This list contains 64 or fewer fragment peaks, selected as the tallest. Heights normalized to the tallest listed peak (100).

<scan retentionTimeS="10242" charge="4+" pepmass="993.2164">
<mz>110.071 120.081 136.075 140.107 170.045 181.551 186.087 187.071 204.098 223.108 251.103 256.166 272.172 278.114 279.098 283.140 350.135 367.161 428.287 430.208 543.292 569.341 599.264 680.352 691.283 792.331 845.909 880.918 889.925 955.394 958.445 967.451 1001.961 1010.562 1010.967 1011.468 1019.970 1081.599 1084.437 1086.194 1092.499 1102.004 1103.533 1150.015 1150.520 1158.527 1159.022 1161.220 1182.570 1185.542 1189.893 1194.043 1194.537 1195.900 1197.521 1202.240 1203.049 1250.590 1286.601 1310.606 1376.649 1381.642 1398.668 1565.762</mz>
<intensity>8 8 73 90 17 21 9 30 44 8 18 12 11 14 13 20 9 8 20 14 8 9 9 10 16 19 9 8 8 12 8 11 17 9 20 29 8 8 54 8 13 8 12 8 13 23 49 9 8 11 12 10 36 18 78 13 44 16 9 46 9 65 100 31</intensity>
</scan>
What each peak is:
204.098,y2 +NA
367.161,y3 +Y
1203.049,y23(2+)
279.098,b2 +DY
691.283,b6
792.331,b7 +T
955.394,b8 +Y
1084.437,b9 +E
1197.521,b10 +L
599.264,b10(2+)
1310.606,b11 +L
1381.642,b12 +A
1565.762,b13 +K[Propionyl]
186.087,y2-H2O
187.071,y2-NH3
350.135,y3-NH3
1194.043,y23-H2O(2+)
1194.537,y23-NH3(2+)
1286.601,y24-NH3(2+)
251.103,a2
256.166,AK[Propionyl] internal
278.114,YN internal
283.140,PGQ internal
430.208,PGQF internal
543.292,PGQFI internal
680.352,PGQFIH internal
110.071,imm(H)
120.081,imm(F)
136.075,imm(Y)
Assignment: DYFGAHTYELLAK[Propionyl]PGQFIHTNWTGHGGTVSSSSYNA (confidence 40%)
Neutral mass: 3968.836 Da

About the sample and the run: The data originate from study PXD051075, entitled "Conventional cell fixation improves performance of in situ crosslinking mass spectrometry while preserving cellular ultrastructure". Organisms in this study: Escherichia coli and Homo sapiens. Sample details: strain: A549; material: cells; treatment: no fixation; dose: 1 mM labeling reagent; time: 30 min labeling; medium: Ham's F-12K with 10% FBS. Digest: trypsin. Fragmentation: HCD; instrument: Orbitrap Eclipse.